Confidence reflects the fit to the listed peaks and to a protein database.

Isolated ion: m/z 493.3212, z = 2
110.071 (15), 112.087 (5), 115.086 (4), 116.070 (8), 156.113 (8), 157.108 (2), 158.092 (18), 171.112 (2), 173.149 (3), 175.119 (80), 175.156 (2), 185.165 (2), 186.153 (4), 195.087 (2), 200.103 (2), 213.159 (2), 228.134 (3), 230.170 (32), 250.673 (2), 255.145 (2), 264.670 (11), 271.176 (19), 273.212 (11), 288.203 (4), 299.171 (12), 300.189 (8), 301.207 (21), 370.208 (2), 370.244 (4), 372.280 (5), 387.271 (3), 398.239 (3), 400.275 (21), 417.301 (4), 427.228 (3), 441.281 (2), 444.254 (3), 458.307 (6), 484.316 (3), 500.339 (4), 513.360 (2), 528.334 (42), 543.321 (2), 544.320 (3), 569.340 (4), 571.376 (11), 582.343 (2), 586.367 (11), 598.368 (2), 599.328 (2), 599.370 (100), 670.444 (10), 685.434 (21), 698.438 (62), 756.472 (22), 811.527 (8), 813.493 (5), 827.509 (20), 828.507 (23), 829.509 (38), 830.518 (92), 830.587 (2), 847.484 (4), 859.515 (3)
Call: [TMT6plex]-AVQAVLR (0.99)
Modifications: a TMT 6/10/11-plex tag on the N-terminus
Molecular formula: C41[13C]4H81N12[15N]O11
Calculated mass: 984.6283 Da
Precursor error: -0.5 ppm
Intensity explained: 64%
Cleavages seen: 6 of 6
Measured neutral mass: 984.628 Da
Fragment ions:
110.071 15 ?
112.087 5 Imm-R-NH3
115.086 4 ?
116.070 8 ?
156.113 8 ?
157.108 2 y1-H2O
158.092 18 y1-NH3
171.112 2 internal AV
173.149 3 ?
175.119 80 y1
175.156 2 ?
185.165 2 internal VL-CO
186.153 4 ?
195.087 2 ?
200.103 2 internal QA
213.159 2 internal VL
228.134 3 internal VQ
230.170 32 cleaved tag
250.673 2 ?
255.145 2 ?
264.670 11 ?
271.176 19 y2-NH3
273.212 11 a1
288.203 4 y2
299.171 12 internal VQA
300.189 8 ?
301.207 21 b1
370.208 2 ?
370.244 4 y3-NH3
372.280 5 a2
387.271 3 y3
398.239 3 internal VQAV
400.275 21 b2
417.301 4 ?
427.228 3 ?
441.281 2 y4-NH3
444.254 3 ?
458.307 6 y4
484.316 3 precursor-H2O^2
500.339 4 a3
513.360 2 ?
528.334 42 b3
543.321 2 ?
544.320 3 ?
569.340 4 y5-NH3
571.376 11 a4
582.343 2 b4-NH3
586.367 11 y5
598.368 2 ?
599.328 2 ?
599.370 100 b4
670.444 10 a5
685.434 21 y6
698.438 62 b5
756.472 22 ?
811.527 8 b6
813.493 5 ?
827.509 20 ?
828.507 23 ?
829.509 38 ?
830.518 92 ?
830.587 2 ?
847.484 4 ?
859.515 3 ?

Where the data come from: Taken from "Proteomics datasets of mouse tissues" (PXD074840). The sample is from Mus musculus. Tissue lysis in RIPA, acetone precipitation, trypsin digestion, TMT11plex labelling, ZIC-HILIC glycopeptide enrichment; Vanquish Neo nanoLC, Orbitrap Exploris 240, DDA stepped HCD. Protein digestion was performed with trypsin. The instrument in this experiment was Orbitrap Exploris 240; ions were fragmented by HCD.